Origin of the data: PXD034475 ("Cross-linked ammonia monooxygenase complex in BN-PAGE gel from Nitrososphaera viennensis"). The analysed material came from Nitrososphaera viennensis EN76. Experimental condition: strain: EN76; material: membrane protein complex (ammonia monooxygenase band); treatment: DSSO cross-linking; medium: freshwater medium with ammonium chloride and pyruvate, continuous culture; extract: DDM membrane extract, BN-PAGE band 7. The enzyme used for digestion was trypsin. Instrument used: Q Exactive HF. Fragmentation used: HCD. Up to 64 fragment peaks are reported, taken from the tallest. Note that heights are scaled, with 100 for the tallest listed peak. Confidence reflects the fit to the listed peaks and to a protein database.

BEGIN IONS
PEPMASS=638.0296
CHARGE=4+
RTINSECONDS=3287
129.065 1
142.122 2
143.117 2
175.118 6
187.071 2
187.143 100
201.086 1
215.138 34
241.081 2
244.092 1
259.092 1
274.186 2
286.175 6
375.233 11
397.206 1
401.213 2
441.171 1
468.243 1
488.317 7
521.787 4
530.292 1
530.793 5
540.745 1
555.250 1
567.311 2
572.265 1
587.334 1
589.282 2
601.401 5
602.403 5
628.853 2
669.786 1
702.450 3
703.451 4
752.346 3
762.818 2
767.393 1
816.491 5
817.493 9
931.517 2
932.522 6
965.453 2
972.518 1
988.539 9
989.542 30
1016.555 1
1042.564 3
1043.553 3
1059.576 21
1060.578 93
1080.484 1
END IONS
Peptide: APAEVVAEEEGEEEDGGVYYNHR 90%
Formula: C108H157N29O43
Precursor mass error: -3.8 ppm
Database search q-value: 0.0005
Marked peaks: 175.118 y1 | 468.243 b5 | 540.745 y9(2+) | 567.311 b6 | 589.282 y4 | 669.786 y11(2+) | 752.346 y5 | 762.818 y13(2+) | 767.393 b8 | 965.453 y8 | 1080.484 y9